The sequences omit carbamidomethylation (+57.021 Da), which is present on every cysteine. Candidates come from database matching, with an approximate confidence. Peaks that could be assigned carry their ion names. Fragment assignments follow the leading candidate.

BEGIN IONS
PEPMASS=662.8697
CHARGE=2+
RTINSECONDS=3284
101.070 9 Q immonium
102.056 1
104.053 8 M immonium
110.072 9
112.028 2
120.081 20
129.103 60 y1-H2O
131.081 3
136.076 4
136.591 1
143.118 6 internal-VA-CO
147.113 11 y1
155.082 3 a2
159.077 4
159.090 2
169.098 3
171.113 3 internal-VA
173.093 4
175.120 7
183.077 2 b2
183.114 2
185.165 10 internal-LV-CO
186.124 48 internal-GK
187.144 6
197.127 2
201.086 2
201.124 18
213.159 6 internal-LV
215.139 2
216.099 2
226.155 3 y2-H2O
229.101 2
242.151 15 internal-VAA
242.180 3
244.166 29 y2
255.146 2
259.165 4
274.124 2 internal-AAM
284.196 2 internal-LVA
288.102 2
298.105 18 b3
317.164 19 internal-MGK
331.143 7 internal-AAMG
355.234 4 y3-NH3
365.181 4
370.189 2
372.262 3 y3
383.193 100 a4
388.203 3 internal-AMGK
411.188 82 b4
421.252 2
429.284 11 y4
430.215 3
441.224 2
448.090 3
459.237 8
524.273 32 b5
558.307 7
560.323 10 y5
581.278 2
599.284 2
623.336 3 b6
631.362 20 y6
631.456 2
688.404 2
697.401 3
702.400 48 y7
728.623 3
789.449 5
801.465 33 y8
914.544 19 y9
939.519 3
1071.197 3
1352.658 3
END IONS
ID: [Gln->pyro-Glu]-QADILVAAMGKPK
Est. probability: 0.99
Alternatives: none in contention
Molecular formula: C59H101N15O17S
Calculated monoisotopic mass: 1323.7221 Da
Precursor mass error: +2.1 ppm
Cleavages seen: 11 of 12
Protein match: Bifunctional protein FolD (folD, S5ZWL1)

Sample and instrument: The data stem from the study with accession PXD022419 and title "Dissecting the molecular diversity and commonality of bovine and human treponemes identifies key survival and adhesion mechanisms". Conditions of this sample: organism: Treponema pedis; material: cell pellet. Digested with trypsin. What were the spectra measured on? Q Exactive.